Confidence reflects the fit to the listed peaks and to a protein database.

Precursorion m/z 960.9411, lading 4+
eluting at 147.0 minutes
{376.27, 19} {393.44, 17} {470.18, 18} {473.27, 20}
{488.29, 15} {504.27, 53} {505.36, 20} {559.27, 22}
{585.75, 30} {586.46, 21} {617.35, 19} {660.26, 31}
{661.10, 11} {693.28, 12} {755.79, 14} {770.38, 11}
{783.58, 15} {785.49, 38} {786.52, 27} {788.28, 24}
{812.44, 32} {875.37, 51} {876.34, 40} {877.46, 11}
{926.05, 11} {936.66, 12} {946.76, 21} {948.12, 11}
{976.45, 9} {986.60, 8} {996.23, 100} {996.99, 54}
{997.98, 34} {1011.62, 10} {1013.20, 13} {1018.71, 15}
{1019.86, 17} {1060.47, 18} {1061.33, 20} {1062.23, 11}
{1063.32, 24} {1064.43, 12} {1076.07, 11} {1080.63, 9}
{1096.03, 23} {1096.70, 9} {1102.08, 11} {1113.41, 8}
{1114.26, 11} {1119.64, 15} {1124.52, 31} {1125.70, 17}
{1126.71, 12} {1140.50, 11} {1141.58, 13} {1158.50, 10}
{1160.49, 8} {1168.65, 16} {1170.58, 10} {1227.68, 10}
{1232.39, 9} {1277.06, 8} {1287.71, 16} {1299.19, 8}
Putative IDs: {"(+42.01)-AESSAATQSPSVSSSSSGAEPSALGGGGGS(+79.97)PGAC(+57.02)PALGAK(+229.16)": 0.75, "(+42.01)-AESSAATQSPSVSSSSSGAEPS(+79.97)ALGGGGGSPGAC(+57.02)PALGAK(+229.16)": 0.10}
Organism: Mus musculus
Fragment assignments (first sequence):
{376.27, 19} [y1] {393.44, 17} [y6^2] {470.18, 18} [b5-H2O] {473.27, 20} [y7^2]
{488.29, 15} [b5] {504.27, 53} [y3] {505.36, 20} [y3 M+1] {559.27, 22} [b6]
{585.75, 30} [?] {586.46, 21} [?] {617.35, 19} [y4] {660.26, 31} [b7]
{661.10, 11} [b7 M+1] {693.28, 12} [?] {755.79, 14} [?] {770.38, 11} [?]
{783.58, 15} [y15^2] {785.49, 38} [y6] {786.52, 27} [?] {788.28, 24} [b8]
{812.44, 32} [?] {875.37, 51} [b9] {876.34, 40} [?] {877.46, 11} [?]
{926.05, 11} [b20^2] {936.66, 12} [parent-H3PO4^4] {946.76, 21} [?] {948.12, 11} [?]
{976.45, 9} [?] {986.60, 8} [?] {996.23, 100} [y20^2] {996.99, 54} [?]
{997.98, 34} [?] {1011.62, 10} [y21-H3PO4^2] {1013.20, 13} [?] {1018.71, 15} [?]
{1019.86, 17} [?] {1060.47, 18} [y21^2] {1061.33, 20} [?] {1062.23, 11} [?]
{1063.32, 24} [?] {1064.43, 12} [?] {1076.07, 11} [?] {1080.63, 9} [?]
{1096.03, 23} [y22^2] {1096.70, 9} [?] {1102.08, 11} [?] {1113.41, 8} [?]
{1114.26, 11} [?] {1119.64, 15} [?] {1124.52, 31} [y23^2] {1125.70, 17} [?]
{1126.71, 12} [?] {1140.50, 11} [b12-H2O] {1141.58, 13} [?] {1158.50, 10} [b12]
{1160.49, 8} [?] {1168.65, 16} [?] {1170.58, 10} [y10] {1227.68, 10} [?]
{1232.39, 9} [?] {1277.06, 8} [?] {1287.71, 16} [?] {1299.19, 8} [?]

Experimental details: The sample was taken from Mus musculus. Conditions of this sample: material: striatum; treatment: L-DOPA; extract: phosphopeptide enrichment (Fe-NTA). Peptides were produced with trypsin as the protease. Instrument: Orbitrap Fusion, CID. Fragment tolerance: 0.5 m/z.